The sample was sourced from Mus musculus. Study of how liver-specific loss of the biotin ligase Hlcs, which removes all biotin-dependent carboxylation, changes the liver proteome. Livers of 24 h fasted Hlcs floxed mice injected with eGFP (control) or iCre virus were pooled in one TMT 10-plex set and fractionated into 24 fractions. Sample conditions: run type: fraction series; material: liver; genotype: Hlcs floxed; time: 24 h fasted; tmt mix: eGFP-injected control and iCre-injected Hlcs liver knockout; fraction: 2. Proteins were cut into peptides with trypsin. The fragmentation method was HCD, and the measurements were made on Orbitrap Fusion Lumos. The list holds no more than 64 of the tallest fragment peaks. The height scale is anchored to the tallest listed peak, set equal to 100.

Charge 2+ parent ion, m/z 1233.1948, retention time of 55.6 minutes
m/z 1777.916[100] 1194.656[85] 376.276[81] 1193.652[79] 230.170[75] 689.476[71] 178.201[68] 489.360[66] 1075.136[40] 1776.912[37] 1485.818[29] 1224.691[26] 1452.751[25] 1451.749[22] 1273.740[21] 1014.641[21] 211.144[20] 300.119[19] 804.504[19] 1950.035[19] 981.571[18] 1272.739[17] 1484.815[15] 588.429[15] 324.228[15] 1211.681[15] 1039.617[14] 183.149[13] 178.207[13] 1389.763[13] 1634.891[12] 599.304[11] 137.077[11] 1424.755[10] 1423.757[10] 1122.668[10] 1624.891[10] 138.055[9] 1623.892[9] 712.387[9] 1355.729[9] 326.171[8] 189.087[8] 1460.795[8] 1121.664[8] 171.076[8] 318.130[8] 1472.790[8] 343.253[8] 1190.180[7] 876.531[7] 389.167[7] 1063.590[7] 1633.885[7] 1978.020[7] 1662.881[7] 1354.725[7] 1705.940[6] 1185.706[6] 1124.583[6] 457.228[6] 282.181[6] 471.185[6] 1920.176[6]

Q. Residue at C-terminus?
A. Lysine, symbol K.

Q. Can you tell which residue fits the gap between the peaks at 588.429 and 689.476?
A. The separation is 101.047, consistent with threonine (T) at residue mass 101.048.

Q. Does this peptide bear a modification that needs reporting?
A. Yes. Modification(s): a TMT 6/10/11-plex tag on K21.

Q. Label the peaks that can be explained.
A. [(376.276, "y1+"), (489.360, "y2+"), (588.429, "y3+"), (689.476, "y4+"), (804.504, "y5+"), (1014.641, "y7+"), (1185.706, "y9+"), (1272.739, "y10+"), (1484.815, "y12+"), (189.087, "b2+"), (318.130, "b3+"), (389.167, "b4+"), (599.304, "b6+"), (712.387, "b7+"), (981.571, "b9+"), (1193.652, "b11+"), (1451.749, "b14+"), (1776.912, "b17+"), (1623.892, "y13-NH3+"), (171.076, "b2-H2O+"), (300.119, "b3-H2O+"), (1423.757, "a14+"), (1224.691, "p-NH3++"), (183.149, "internal-PL-CO"), (211.144, "internal-PL"), (282.181, "internal-APL"), (324.228, "internal-PLI"), (326.171, "internal-PLD"), (471.185, "internal-PDSGN"), (230.170, "intact tag"), (1194.656, "b11+ M+1"), (1273.740, "y10+ M+1"), (1424.755, "a14+ M+1"), (1452.751, "b14+ M+1"), (1624.891, "y13-NH3+ M+1")]

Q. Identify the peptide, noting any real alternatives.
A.
1) STEAPLIIRPDSGNPLDTVLK(tmt), 0.99

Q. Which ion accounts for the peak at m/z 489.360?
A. m/z 489.360 represents y2+, namely the last 2 residues (LK), charge 1+.